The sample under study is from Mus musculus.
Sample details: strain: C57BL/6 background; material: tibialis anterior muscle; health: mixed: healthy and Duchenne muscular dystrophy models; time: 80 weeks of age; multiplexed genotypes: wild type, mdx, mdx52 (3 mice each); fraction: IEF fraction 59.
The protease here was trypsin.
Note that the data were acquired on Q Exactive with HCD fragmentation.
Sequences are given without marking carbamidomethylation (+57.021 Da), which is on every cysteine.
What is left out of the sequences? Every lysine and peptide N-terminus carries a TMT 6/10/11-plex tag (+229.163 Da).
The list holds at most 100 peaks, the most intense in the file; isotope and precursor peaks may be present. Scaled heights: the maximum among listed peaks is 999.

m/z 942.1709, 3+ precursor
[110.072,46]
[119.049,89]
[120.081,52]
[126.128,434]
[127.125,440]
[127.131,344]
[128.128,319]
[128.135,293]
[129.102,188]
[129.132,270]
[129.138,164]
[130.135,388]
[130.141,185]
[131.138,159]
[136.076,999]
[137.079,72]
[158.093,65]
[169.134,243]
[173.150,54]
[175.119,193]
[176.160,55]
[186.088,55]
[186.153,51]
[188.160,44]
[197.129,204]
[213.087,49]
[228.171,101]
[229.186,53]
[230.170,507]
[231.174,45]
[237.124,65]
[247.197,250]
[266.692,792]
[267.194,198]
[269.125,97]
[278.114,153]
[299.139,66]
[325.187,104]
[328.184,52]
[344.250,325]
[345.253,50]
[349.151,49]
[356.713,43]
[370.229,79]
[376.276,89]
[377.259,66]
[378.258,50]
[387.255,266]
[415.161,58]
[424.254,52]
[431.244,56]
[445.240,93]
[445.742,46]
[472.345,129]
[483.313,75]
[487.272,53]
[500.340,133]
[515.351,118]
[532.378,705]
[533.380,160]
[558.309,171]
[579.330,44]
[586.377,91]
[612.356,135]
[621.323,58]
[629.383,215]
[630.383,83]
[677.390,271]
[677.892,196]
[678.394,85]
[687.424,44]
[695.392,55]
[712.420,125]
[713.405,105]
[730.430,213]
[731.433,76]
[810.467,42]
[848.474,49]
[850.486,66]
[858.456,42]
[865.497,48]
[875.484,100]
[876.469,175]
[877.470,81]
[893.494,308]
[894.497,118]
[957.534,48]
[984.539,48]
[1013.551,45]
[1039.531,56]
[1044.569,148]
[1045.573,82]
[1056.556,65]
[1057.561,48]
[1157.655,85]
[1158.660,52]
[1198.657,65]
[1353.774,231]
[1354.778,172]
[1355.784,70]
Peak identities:
ion	m/z
y1	175.119
y2	532.378
y2^2+	266.692
y4	810.467
y5	957.534
y6	1044.569
y7	1157.655
y7^2+	579.330
y9	1353.774
y9^2+	677.390
b1	387.255
b2	500.340
b3	629.383
b4	730.430
b5	893.494
b6	1056.556
b8^2+	621.323
y1-NH3	158.093
y2-NH3	515.351
b2-NH3	483.313
b3-NH3	612.356
b4-H2O	712.420
b4-NH3	713.405
b4-H2O^2+	356.713
b5-H2O	875.484
b5-NH3	876.469
b6-NH3	1039.531
a2	472.345
a5	865.497
PV-CO internal	169.134
NA internal	186.088
PV internal	197.129
YN internal	278.114
YNA internal	349.151
imm(F)	120.081
imm(Y)	136.076
intact tag	230.170
reporter ion	126.128
reporter ion	127.125
reporter ion	127.131
reporter ion	128.128
reporter ion	128.135
reporter ion	129.132
reporter ion	129.138
reporter ion	130.135
reporter ion	130.141
reporter ion	131.138
imm(Y) 13C	137.079
intact tag 13C	231.174
y2^2+ 13C	267.194
y2 13C	533.380
b3 13C	630.383
y9^2+ 13C	677.892
y9^2+ 13C2	678.394
b4 13C	731.433
b5-NH3 13C	877.470
b5 13C	894.497
y6 13C	1045.573
b6 13C	1057.561
y7 13C	1158.660
y9 13C	1354.778
y9 13C2	1355.784
Interpretation: R(cit)LETYYNATEPVISFYDKR [strong, 90%]
Formula: C124[13C]8H200N28[15N]2O38; Calculated monoisotopic mass: 2823.4849 Da; Error: +2.1 ppm; Explained intensity: 79%; Backbone bonds with an ion: 14 of 18; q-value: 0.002; From protein: Adenylate kinase isoenzyme 1 (Ak1, Q9R0Y5); Protein positions: 149-167; Species: Mus musculus; Order taken from the database: N7-A8, T9-E10, P11-V12, Y16-D17